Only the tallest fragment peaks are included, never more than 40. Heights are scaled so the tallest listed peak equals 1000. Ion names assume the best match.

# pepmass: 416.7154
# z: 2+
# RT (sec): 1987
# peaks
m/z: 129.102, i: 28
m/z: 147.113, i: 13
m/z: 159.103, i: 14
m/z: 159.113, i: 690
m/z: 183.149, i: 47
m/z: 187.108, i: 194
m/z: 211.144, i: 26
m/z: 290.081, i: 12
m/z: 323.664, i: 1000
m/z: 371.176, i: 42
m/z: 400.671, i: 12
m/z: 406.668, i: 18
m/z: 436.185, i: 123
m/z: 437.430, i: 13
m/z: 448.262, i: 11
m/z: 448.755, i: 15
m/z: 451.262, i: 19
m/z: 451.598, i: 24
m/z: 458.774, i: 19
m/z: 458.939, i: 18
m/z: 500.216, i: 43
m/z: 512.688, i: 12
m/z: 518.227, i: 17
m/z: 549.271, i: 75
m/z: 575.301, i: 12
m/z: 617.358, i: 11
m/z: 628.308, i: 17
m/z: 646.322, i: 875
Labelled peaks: 147.113: y1 +K, 436.185: y3 +C(+57.02)E, 549.271: y4 +I, 646.322: y5 +P, 323.664: y5^2+, 187.108: b2 +SV, 129.102: y1-H2O, 628.308: y5-H2O, 159.113: a2, 183.149: internal-PI-CO, 211.144: internal-PI, 290.081: internal-C(+57.02)E, 371.176: internal-PIC(+57.02), 500.216: internal-PIC(+57.02)E
Call: SVPIC(+57.02)EK - 90%
Elemental formula: C35H61N9O12S
Calculated monoisotopic mass: 831.4160 Da
Precursor error: +0.2 ppm
Explained intensity: 94%
Neutral mass: 831.416 Da
Stretches of unproven order: S1-V2, C5-E6

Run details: The sample comes from Schizosaccharomyces pombe. The protease used was trypsin. Instrument: LTQ Orbitrap Elite (fragmentation by HCD).